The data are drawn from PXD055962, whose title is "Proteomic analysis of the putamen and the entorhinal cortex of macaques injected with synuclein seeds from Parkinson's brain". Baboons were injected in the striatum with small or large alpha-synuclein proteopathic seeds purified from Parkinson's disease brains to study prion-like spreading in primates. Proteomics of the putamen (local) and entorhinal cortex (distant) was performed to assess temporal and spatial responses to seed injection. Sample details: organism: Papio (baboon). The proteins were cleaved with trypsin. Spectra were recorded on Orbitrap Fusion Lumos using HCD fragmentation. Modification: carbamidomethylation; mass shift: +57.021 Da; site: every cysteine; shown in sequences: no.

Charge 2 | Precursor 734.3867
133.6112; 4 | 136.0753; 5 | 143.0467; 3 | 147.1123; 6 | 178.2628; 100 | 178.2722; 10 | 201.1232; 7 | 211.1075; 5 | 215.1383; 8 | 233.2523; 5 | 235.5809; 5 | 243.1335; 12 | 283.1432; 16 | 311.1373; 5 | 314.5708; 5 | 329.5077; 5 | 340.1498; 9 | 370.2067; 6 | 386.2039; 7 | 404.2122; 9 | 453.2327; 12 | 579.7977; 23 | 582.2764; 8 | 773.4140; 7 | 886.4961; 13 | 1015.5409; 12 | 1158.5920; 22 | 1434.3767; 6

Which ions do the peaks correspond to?
147.1123 -> y1, 404.2122 -> y3, 773.4140 -> y6, 886.4961 -> y7, 1015.5409 -> y8, 211.1075 -> b2, 340.1498 -> b3, 453.2327 -> b4, 582.2764 -> b5, 386.2039 -> y3-H2O, 370.2067 -> int LQQ

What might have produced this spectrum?
(pyro)-QVELELQQIEQK (confidence 99%)

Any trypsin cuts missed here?
Zero missed sites.

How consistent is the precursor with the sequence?
That is an error of -1.9 ppm, since the calculated m/z is 734.3881.